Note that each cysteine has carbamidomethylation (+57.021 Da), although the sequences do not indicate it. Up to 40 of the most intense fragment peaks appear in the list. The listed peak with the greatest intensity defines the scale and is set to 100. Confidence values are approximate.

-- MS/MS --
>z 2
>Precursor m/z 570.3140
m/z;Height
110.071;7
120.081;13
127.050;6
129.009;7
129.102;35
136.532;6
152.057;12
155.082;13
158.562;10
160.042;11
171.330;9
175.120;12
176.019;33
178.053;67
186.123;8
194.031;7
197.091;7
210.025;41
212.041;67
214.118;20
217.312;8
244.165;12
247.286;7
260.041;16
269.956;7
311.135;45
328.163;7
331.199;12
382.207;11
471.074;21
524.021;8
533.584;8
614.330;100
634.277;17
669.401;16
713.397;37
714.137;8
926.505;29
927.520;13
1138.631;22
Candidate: VNGGVVPWSPK, secure
Modified residues: none
Chemical formula: C53H82N14O14
Explained intensity: 39%
Backbone bonds with an ion: 6 of 10
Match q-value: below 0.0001
From protein: AsmA family protein YicH (yicH, P31433)
Taxon: Escherichia coli
Stretches of unproven order: V1-N2, P7-W8, P10-K11
Ion assignments:
614.330  y5
311.135  b4-NH3
713.397  y6
129.102  y1-H2O
926.505  y9
214.118  b2
331.199  y3
244.165  y2
186.123  a2
197.091  b2-NH3
328.163  b4

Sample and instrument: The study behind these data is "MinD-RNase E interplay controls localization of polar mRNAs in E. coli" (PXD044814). organism=Escherichia coli. Sample conditions: strain: chi1488 (minicell-producing); material: minicells (cell poles); extract: anti-GFP pull-down of MS2-GFP-bound RNA, on-bead tryptic digest. The digesting enzyme was trypsin. Spectrometer: Q Exactive Plus. Note that fragments of known charge are reported as if singly charged.